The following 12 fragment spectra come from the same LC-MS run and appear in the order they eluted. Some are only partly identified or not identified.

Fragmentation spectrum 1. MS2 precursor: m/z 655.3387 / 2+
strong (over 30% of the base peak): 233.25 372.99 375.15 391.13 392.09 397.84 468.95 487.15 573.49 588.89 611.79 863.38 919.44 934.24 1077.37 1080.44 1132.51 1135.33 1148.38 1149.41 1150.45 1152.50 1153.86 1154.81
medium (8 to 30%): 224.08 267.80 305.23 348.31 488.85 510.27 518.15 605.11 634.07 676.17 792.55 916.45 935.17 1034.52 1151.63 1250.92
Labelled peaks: 391.13 y3 +SER; 634.07 y5 +NE; 863.38 y8 +ASA; 934.24 y9 +A; 518.15 b3 +(itraq8)-AAA; 605.11 b4 +S; 919.44 b7 +ANE; 916.45 y9-H2O; 348.31 a1; 392.09 y3 iso1; 935.17 y9 iso1
Match: (itraq8)-AAASANESER (fairly confident, 90%)
Mass error: +4.0 ppm | Backbone bonds with an ion: 6 of 9 | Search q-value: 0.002

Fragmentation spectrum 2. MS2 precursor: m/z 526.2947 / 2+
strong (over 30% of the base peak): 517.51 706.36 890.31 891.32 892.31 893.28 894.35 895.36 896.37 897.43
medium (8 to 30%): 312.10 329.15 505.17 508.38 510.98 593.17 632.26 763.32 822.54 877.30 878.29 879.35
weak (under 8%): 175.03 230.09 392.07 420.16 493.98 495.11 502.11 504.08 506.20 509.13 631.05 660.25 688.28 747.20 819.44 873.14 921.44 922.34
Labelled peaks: 175.03 y1 +R; 230.09 y4²⁺ +LGN; 660.25 y6 +NS; 392.07 b1 +(itraq8)-S; 593.17 b3 +NS; 706.36 b4 +L; 763.32 b5 +G; 877.30 b6 +N; 329.15 y3-NH3; 688.28 b4-H2O; 517.51 parent-H2O²⁺; 878.29 b6 iso1
Match: (itraq8)-SNSLGNR (leaning, 80%)

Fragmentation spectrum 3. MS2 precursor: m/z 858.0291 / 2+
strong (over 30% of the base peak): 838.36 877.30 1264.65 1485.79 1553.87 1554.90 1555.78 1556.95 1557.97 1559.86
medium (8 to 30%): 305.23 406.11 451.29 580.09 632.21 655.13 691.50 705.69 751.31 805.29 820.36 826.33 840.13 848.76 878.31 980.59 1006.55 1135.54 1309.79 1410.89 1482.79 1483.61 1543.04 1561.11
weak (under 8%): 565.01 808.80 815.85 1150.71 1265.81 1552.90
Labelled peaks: 451.29 y1 +K(itraq8); 580.09 y2 +E; 877.30 y5 +PAE; 1309.79 y6 +K(itraq8); 406.11 b1 +(itraq8)-T; 838.36 b2 +K(itraq8); 1006.55 b4 +PA; 1135.54 b5 +E; 1264.65 b6 +E; 820.36 b2-H2O; 848.76 parent-H2O²⁺; 878.31 y5 iso1; 1265.81 b6 iso1
Match: (itraq8)-TK(itraq8)PAEEK(itraq8) (leaning, 70%)

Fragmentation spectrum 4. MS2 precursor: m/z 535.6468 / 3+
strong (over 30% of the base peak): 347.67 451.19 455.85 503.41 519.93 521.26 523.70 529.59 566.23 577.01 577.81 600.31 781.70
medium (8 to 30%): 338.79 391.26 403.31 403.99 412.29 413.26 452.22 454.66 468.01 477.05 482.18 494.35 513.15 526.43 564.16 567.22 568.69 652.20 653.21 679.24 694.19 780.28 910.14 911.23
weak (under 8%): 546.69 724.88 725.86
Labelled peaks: 451.19 y1 +K(itraq8); 564.16 y2 +L; 679.24 y3 +D; 780.28 y4 +T; 503.41 y6²⁺ +PQ; 546.69 y7²⁺ +S; 513.15 b2 +(itraq8)-AH; 600.31 b3 +S; 413.26 b5²⁺ +PQ; 521.26 b7²⁺ +TD; 577.81 b8²⁺ +L; 494.35 y6-H2O²⁺; 568.69 b8-H2O²⁺; 454.66 y5²⁺ or b6-H2O²⁺; 529.59 parent-H2O³⁺; 452.22 y1 iso1
Match: (itraq8)-AHSPQTDLK(itraq8) (fairly confident, 95%)
Mass error: +2.6 ppm | Backbone bonds with an ion: 6 of 8 | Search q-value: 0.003

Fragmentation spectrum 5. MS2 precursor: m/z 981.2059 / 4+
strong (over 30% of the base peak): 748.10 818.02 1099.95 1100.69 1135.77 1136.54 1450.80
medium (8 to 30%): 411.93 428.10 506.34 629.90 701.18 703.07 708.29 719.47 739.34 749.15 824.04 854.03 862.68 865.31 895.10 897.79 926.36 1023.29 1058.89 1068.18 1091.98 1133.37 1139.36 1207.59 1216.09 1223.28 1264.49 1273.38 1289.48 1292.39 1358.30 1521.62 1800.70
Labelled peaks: 506.34 y4; 1289.48 y11; 1099.95 y21²⁺; 1135.77 y22²⁺ +A; 1358.30 y27²⁺; 865.31 b5; 1207.59 b9; 748.10 b12²⁺ +TDA; 1068.18 b20²⁺; 1058.89 b20-H2O²⁺; 1800.70 b34-H2O²⁺; 708.29 a4; 1023.29 b7 or b19-H2O²⁺
Match: (itraq8)-ENSTEASPSTDASAAPAATAPEGSQPQEEQTATTER (tentative, 60%)

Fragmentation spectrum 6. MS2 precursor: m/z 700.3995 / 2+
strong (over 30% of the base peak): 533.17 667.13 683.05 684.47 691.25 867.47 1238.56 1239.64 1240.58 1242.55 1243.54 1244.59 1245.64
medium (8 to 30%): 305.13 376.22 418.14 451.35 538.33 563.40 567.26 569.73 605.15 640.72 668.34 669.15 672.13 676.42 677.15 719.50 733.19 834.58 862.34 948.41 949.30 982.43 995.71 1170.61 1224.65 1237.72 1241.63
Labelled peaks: 451.35 y1 +K(itraq8); 538.33 y2 +S; 667.13 y3 +E; 867.47 y5 +AE; 982.43 y6 +D; 418.14 b1 +(itraq8)-I; 533.17 b2 +D; 733.19 b4 +AE; 862.34 b5 +E; 949.30 b6 +S; 691.25 parent-H2O²⁺
Match: (itraq8)-IDAEESK(itraq8) (leaning, 65%)

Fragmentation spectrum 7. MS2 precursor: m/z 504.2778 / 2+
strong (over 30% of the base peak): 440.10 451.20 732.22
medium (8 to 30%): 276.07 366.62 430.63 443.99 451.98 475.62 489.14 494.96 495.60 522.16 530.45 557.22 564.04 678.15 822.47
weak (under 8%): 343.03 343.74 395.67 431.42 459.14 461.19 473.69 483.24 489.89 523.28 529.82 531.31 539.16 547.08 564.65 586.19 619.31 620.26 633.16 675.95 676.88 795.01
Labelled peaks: -
Match: not identified

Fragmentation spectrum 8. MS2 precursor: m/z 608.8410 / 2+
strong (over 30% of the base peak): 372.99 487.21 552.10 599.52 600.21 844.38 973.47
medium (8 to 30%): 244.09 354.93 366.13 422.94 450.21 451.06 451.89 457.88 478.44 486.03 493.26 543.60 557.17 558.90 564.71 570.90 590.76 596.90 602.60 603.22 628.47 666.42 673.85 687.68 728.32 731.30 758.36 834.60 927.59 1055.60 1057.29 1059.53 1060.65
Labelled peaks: -
Match: not identified

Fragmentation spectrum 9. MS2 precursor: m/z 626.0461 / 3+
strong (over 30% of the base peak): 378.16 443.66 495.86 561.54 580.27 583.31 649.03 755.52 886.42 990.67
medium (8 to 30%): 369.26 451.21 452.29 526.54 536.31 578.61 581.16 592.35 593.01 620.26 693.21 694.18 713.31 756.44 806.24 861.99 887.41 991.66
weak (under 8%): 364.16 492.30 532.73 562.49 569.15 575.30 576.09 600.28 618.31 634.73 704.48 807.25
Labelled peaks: -
Match: no peptide assigned

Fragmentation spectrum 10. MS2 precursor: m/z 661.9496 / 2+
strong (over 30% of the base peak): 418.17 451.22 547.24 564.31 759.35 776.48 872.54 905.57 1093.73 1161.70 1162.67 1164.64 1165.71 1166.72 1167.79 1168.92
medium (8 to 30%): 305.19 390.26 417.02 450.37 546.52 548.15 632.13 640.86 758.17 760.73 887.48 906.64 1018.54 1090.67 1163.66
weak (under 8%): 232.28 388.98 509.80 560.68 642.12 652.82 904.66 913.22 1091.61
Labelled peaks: -
Match: unknown

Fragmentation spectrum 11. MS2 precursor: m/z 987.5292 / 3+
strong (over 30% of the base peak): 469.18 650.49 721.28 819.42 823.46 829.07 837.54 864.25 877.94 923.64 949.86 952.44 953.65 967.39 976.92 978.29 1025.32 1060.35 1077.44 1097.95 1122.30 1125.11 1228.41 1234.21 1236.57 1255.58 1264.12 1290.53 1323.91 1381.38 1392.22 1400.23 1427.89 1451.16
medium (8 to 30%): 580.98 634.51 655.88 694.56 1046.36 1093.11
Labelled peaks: -
Match: none found

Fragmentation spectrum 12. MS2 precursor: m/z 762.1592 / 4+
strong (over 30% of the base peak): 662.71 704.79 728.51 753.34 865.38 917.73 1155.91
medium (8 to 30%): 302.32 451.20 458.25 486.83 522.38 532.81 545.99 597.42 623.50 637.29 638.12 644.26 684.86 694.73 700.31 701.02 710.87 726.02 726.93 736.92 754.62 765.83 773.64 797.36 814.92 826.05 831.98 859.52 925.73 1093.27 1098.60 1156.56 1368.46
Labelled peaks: -
Match: unknown

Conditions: Sample species: Saccharomyces cerevisiae. Protease used: trypsin. Ions fragmented via CID. The fragment scans are low resolution (about ±0.5 m/z).